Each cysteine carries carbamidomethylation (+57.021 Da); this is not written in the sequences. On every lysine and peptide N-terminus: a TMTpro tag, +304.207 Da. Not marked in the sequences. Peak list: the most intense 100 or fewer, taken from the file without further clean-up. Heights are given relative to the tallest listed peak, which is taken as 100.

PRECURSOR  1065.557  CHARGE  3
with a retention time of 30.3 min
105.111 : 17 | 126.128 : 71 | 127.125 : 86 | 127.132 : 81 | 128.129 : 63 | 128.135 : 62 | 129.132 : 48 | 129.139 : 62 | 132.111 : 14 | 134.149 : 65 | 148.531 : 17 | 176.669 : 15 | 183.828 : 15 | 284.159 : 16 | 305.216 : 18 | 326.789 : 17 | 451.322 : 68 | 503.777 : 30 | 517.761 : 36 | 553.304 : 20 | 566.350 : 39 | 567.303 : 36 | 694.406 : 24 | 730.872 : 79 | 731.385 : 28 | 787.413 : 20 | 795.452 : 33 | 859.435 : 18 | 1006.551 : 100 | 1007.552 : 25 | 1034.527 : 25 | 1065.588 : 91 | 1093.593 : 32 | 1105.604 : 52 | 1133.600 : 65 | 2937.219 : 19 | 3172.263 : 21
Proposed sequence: RDDGQASVPTEISGTSPVSPNTQDK
Match confidence: strong
Formula: C121[13C]14H222N34[15N]4O50
Monoisotopic mass: 3193.6348 Da
Explained intensity: 82%
Cleavages seen: 11 of 24
Observed mass: 3193.649 Da
Ions assigned: 451.322: y1 | 566.350: y2 | 694.406: y3 | 795.452: y4 | 1006.551: y6 | 503.777: y6++ | 1093.593: y7 | 1034.527: b7 | 517.761: b7++ | 1133.600: b8 | 567.303: b8++ | 730.872: b11++ | 787.413: b12++ | 859.435: b14++ | 1105.604: a8 | 284.159: internal SVP | 305.216: tag ion | 126.128: tag reporter | 127.125: tag reporter | 127.132: tag reporter | 128.129: tag reporter | 128.135: tag reporter | 129.132: tag reporter | 129.139: tag reporter | 134.149: tag reporter | 1007.552: y6 13C

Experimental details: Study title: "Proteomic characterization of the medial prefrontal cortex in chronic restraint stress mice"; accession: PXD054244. The sample was taken from Mus musculus. Recorded for this sample: material: medial prefrontal cortex. Enzymatic digestion was performed using trypsin. Measurements were performed with Orbitrap Fusion Lumos as the instrument.